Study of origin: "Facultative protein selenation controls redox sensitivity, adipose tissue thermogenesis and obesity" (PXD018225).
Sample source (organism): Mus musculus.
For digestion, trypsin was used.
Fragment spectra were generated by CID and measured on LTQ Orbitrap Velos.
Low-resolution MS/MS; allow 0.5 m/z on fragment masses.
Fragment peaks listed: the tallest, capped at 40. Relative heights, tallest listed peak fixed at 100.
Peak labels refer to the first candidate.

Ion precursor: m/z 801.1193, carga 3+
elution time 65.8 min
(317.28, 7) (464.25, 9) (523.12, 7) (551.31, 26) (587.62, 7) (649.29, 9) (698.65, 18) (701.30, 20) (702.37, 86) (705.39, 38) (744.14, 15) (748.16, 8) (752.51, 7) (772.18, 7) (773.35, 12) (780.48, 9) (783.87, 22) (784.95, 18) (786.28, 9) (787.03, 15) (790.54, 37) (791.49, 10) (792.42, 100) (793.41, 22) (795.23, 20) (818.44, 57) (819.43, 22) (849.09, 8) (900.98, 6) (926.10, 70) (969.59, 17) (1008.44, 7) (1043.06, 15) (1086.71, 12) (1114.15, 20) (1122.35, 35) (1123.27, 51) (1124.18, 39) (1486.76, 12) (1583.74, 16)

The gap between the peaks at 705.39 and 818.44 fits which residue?
The spacing of 113.05 matches leucine or isoleucine (L/I), whose residue mass is 113.08.

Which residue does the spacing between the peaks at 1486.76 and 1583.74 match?
They sit 96.98 apart, and that matches proline (P) (residue mass 97.05).

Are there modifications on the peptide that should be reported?
Yes. Modification(s): a TMT 6/10/11-plex tag on the N-terminus, N-ethylmaleimide on C11 and a TMT 6/10/11-plex tag on K16.

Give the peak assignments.
317.28 = b1, 464.25 = b2, 551.31 = b3, 705.39 = b5, 744.14 = y10++, 772.18 = b12++, 783.87 = y11-NH3++ or y11-H2O++, 792.42 = y11++, 795.23 = precursor-H2O+++, 818.44 = b6, 819.43 = b6 isotope, 849.09 = y12++, 926.10 = y14++, 969.59 = y15++, 1043.06 = y16++, 1114.15 = b16++, 1486.76 = y10, 1583.74 = y11

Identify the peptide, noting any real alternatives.
- [TMT6plex]-SFSPGLPPQSC[Nethylmaleimide]SLTLK[TMT6plex]R (secure, 99%)

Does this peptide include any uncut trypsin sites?
1 missed: after K16.